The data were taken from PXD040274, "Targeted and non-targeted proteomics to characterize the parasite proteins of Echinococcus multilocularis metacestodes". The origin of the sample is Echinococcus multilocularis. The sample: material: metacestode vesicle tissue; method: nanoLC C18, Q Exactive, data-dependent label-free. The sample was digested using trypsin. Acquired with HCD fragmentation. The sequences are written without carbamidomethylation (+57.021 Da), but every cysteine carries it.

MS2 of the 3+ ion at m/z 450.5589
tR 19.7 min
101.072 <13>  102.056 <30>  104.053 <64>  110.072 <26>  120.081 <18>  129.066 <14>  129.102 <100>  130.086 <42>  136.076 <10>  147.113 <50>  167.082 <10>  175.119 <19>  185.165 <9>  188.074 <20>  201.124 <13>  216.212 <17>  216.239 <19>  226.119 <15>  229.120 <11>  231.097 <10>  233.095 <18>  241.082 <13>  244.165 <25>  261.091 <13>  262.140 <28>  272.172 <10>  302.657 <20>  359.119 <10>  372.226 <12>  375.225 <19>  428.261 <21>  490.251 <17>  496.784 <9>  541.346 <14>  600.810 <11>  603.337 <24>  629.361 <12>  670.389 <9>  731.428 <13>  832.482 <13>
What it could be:
  MEEQTKLDLDK | near certain, 99%
Formula: C56H96N14O22S
Mass error: +0.3 ppm
Explained intensity: 55%
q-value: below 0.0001
Taxon: Echinococcus multilocularis
Precursor neutral mass: 1348.655 Da
Ions assigned: 147.113 (y1), 262.140 (y2), 375.225 (y3), 490.251 (y4), 603.337 (y5), 731.428 (y6), 832.482 (y7), 261.091 (b2), 129.102 (y1-H2O), 130.086 (y1-NH3), 600.810 (y10-H2O 2+), 233.095 (a2), 101.072 (Imm-Q), 102.056 (Imm-E), 104.053 (Imm-M)